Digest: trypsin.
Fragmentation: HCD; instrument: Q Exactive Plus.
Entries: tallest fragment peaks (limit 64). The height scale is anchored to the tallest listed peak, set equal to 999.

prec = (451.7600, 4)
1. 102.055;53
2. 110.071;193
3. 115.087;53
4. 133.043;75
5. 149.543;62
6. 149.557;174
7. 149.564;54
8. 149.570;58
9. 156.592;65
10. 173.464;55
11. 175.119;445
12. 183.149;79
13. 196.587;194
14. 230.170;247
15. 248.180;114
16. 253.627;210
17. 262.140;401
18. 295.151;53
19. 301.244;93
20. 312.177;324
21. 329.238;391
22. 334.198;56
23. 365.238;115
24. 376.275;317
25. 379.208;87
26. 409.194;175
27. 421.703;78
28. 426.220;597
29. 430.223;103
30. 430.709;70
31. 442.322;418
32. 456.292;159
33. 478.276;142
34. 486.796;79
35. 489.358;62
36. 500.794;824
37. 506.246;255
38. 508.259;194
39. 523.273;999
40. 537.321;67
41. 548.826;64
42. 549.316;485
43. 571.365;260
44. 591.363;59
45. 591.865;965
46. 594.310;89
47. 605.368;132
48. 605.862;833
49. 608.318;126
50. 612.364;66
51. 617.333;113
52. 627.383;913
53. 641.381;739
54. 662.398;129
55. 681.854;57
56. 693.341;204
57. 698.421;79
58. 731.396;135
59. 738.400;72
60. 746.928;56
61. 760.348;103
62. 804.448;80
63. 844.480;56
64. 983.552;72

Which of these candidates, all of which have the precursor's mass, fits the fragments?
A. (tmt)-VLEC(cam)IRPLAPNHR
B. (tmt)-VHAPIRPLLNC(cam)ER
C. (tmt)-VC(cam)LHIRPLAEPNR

Pick A, (tmt)-VLEC(cam)IRPLAPNHR.

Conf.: 99%
Assignments: {"102.055": "immonium E", "110.071": "immonium H", "133.043": "immonium C(cam)", "156.592": "y2^2", "175.119": "y1", "230.170": "cleaved tag", "253.627": "y4-17^2", "262.140": "y4^2", "295.151": "y2-17", "301.244": "a1", "312.177": "y2", "329.238": "b1", "409.194": "y3-17", "426.220": "y3", "430.223": "C(cam)IR internal", "442.322": "b2", "500.794": "b6^2", "506.246": "y4-17", "523.273": "y4", "537.321": "y9^2", "549.316": "b7^2", "571.365": "b3", "594.310": "y5", "605.862": "b8^2", "617.333": "y10^2", "641.381": "b9^2", "681.854": "y11^2", "731.396": "b4", "738.400": "y12^2", "746.928": "b11^2", "804.448": "y7", "844.480": "b5", "983.552": "b6-17"}